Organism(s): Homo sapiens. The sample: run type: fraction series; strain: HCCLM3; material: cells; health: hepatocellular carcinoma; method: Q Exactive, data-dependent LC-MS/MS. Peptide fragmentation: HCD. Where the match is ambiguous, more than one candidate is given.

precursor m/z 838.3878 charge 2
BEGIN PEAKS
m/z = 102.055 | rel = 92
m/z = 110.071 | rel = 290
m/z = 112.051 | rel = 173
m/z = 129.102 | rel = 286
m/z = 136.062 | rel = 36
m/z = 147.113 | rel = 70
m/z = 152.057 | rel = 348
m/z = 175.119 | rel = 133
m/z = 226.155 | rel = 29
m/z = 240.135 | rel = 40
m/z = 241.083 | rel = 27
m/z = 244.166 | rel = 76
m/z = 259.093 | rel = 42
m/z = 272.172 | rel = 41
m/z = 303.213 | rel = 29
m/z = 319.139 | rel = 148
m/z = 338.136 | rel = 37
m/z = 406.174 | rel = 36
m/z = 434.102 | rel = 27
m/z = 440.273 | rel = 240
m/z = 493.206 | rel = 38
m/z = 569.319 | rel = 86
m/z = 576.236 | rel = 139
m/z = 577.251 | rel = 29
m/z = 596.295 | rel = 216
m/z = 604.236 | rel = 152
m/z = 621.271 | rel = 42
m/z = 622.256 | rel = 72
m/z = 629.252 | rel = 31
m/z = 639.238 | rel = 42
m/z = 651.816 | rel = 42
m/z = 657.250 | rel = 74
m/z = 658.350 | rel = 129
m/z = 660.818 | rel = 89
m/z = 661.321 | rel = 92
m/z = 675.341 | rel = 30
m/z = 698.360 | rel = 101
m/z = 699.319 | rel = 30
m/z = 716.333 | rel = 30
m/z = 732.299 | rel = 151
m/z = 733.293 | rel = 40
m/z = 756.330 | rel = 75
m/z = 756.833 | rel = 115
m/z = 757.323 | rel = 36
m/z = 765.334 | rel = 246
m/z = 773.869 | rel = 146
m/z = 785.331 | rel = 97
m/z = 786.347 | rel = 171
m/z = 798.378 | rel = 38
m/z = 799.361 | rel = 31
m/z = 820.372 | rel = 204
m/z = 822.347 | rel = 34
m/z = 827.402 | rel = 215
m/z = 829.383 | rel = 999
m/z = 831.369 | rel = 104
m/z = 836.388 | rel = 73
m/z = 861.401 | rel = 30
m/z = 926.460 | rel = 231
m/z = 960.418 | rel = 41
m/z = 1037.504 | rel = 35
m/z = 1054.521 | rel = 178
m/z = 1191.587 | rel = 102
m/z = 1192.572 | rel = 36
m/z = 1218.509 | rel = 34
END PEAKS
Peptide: EPEEHQVEEEHRK, secure
Modified residues: none | Theoretical neutral mass: 1674.7598 Da | Precursor error: +0.8 ppm | Bond coverage: 11 of 12 | Protein: Golgi integral membrane protein 4 (GOLIM4, O00461) | Precursor neutral mass: 1674.761 Da | Order taken from the database: P2-E3
Peak labels: 102.055 [a1], 110.071 [immonium H], 129.102 [y1-H2O], 147.113 [y1], 241.083 [EE-H2O internal], 259.093 [EE internal], 303.213 [y2], 338.136 [b3-H2O], 440.273 [y3], 493.206 [PEEH internal], 569.319 [y4], 596.295 [y9 2+], 604.236 [b5-H2O], 622.256 [b5], 651.816 [y10-H2O 2+], 660.818 [y10 2+], 661.321 [y10 2+ isotope], 698.360 [y5], 716.333 [y11-H2O 2+], 732.299 [b6-H2O], 756.330 [b12-H2O 2+], 756.833 [b12-NH3 2+], 765.334 [b12 2+], 773.869 [y12 2+], 827.402 [y6], 829.383 [precursor-H2O 2+], 831.369 [b7-H2O], 926.460 [y7], 960.418 [b8-H2O], 1037.504 [y8-NH3], 1054.521 [y8], 1191.587 [y9], 1218.509 [b10-H2O]